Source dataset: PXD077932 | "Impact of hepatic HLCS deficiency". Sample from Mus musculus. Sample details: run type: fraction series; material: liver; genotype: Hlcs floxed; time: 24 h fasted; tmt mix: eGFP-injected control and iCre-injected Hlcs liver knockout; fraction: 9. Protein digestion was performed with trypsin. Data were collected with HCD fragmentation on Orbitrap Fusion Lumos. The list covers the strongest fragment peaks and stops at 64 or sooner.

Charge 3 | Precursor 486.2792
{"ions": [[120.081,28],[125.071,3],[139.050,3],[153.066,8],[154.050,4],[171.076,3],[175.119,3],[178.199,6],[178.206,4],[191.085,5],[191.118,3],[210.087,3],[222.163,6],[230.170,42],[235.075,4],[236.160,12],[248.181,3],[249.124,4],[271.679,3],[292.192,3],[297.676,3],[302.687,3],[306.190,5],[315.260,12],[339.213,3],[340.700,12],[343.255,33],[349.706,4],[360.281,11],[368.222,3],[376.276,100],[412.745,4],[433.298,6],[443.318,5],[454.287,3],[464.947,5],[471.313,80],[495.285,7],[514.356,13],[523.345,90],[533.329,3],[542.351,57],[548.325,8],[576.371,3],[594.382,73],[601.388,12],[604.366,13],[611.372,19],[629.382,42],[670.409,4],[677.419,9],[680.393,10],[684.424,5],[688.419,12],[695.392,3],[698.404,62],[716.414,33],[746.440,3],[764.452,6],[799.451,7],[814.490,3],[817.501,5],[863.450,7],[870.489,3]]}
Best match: [TMT6plex]-IQASSM[Oxidation]AFK[TMT6plex]
Match probability: 99%
Mods: a TMT 6/10/11-plex tag on the N-terminus, oxidation on M6 and a TMT 6/10/11-plex tag on K9; Calculated mass: 1455.8161 Da; From protein: Transgelin-2 (Tagln2, Q9WVA4); Location: 80-88; Observed mass: 1455.816 Da; Order taken from the database: none
Ion assignments:
mz,ion
376.276,y1
523.345,y2
471.313,b2
594.382,y3
698.404,b5-H2O
542.351,b3
230.170,tag ion
629.382,b4
343.255,b1
716.414,b5
120.081,immonium F
611.372,b4-H2O
514.356,a3
601.388,a4
688.419,a5
315.260,a1
677.419,y4-CH4SO
863.450,b6
799.451,b6-CH4SO
764.452,y5-CH4SO
443.318,a2
464.947,prec-CH4SO^3+
235.075,internal SM[Oxidation]
576.371,y3-H2O
870.489,b7-CH4SO
454.287,b2-NH3